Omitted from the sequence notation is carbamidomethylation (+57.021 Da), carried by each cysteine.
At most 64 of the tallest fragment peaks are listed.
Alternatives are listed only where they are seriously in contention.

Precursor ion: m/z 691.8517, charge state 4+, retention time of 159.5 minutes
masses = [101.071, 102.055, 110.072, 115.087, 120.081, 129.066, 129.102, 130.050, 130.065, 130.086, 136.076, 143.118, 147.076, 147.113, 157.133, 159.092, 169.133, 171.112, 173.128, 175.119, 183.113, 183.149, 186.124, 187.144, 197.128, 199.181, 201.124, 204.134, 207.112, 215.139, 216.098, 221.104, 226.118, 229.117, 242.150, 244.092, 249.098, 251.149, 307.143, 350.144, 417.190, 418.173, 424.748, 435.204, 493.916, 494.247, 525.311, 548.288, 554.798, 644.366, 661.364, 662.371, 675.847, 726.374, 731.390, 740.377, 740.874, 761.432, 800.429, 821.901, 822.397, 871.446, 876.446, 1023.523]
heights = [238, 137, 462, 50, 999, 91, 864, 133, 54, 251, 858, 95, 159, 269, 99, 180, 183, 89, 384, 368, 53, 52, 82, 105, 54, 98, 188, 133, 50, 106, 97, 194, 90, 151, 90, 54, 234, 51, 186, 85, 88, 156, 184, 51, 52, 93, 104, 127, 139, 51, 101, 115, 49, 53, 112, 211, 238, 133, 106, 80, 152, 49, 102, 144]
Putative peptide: GRTPLHVSIM(ox)AGNEYVFSQLLQCK
Assignment confidence: confident
Also possible: n/a
Modifications: oxidation on M10
Molecular formula: C121H194N34O36S2
Explained intensity: 69%
Bond coverage: 14 of 23
Neutral mass: 2763.378 Da
Residues the ladder does not order: G1-L5, S8-M10, A11-N13, S18-Q19
Assigned peaks: 101.071 Q immonium; 102.055 E immonium; 110.072 H immonium; 120.081 F immonium; 129.066 AG internal; 129.102 y1-H2O; 130.086 y1-NH3; 136.076 Y immonium; 147.113 y1; 173.128 SI-CO internal; 183.113 SI-H2O internal; 201.124 SI internal; 216.098 SQ internal; 242.150 QL internal; 244.092 NE internal; 251.149 LH internal; 307.143 y2; 417.190 y3-H2O; 418.173 y3-NH3; 435.204 y3; 493.916 b14³⁺; 525.311 b5; 548.288 y4; 554.798 b10²⁺; 644.366 b6-H2O; 661.364 y5; 662.371 b6; 675.847 b13²⁺; 740.377 b14²⁺; 740.874 b14²⁺ iso1; 761.432 b7; 821.901 b15²⁺; 822.397 b15²⁺ iso1; 871.446 b16²⁺; 876.446 y7; 1023.523 y8

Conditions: The sample was obtained from Homo sapiens. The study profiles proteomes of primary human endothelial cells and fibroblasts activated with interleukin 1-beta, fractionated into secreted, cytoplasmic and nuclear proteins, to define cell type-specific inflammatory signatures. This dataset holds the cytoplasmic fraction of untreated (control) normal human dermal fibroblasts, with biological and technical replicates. Recorded for this sample: material: primary fibroblasts; treatment: untreated control; extract: cytoplasmic fraction; method: LC-MS/MS data-dependent, Q Exactive, label-free. The digestion used trypsin. The fragments were produced by HCD.